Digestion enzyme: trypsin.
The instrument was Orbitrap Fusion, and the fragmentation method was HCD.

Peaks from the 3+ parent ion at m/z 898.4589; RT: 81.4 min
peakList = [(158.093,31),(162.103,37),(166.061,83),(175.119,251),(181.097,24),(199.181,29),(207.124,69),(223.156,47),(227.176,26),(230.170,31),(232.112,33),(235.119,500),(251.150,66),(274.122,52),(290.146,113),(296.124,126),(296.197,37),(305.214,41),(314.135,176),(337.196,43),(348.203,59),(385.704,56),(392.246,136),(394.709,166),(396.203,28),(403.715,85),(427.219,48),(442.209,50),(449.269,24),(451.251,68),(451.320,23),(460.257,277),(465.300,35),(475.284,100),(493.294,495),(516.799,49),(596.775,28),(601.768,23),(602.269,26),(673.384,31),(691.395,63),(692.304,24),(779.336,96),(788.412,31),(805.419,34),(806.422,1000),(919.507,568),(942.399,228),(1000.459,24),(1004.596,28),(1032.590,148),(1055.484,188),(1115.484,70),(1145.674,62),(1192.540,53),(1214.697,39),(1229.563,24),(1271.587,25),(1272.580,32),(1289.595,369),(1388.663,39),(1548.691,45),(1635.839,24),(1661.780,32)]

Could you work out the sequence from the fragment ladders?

Precursor m/z 898.4589, charge 3+, neutral mass 2692.355 Da.

For the y series, read from the C-terminus and start from water plus a proton (19.018):
y1 175.119: +156.101 = R
y2 290.146: +115.027 = D
y? 692.304: +402.158 = a gap of unknown composition
y? 779.336: +87.032 = S
y? 942.399: +163.063 = Y
y? 1055.484: +113.085 = L/I
y? 1192.540: +137.056 = H
y? 1289.595: +97.055 = P
y? 1388.663: +99.068 = V
y? 1548.691: +160.028 = C(+57.02)
y? 1661.780: +113.089 = L/I
Intact peptide (MH+) less the final y ion: 1031.58 = a gap of unknown composition

b-ion ladder, read starting at the N-terminus, from a single proton (1.007):
b1 392.246: +391.239 = S with the terminal +304.21
b2 493.294: +101.048 = T
b4 691.395: +198.101 = a gap that could be P + T
b5 806.422: +115.027 = D
b6 919.507: +113.085 = L/I
b7 1032.590: +113.083 = L/I
b8 1145.674: +113.084 = L/I

The steps fix (tmtpro)-ST<198.101>DLLLC(cam)VPHLYS<402.158>DR, where a mass stands for residues that they leave open. Mass does not tell L from I, so L stands for either.

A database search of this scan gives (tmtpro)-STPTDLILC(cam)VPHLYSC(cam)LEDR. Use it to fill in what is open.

198.101: PT, 198.100 by calculation
402.158: C(cam)LE, 402.157 by calculation
The peptide's calculated mass is 2692.353 Da.

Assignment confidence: 99%
Labelled peaks: 806.422 b5, 919.507 b6, 235.119 int. PH, 493.294 b2, 1289.595 y10, 175.119 y1, 942.399 y7, 1055.484 y8, 314.135 int. PTD, 1032.590 b7, 392.246 b1, 296.124 int. PTD-H2O, 290.146 y2, 475.284 b2-H2O, 779.336 y6, 207.124 int. PH-CO, 251.150 int. HL, 691.395 b4, 1145.674 b8, 348.203 int. PHL, 1192.540 y9, 274.122 int. LC(cam), 427.219 int. PTDL, 223.156 int. HL-CO, 1548.691 y12, 305.214 cleaved tag, 1388.663 y11, 465.300 a2, 1661.780 y13, 1272.580 y10-NH3, 788.412 b5-H2O, 158.093 y1-NH3, 673.384 b4-H2O, 199.181 int. LI-CO, 596.775 y9++, 1004.596 a7, 227.176 int. LI, 1271.587 y10-H2O, 692.304 y5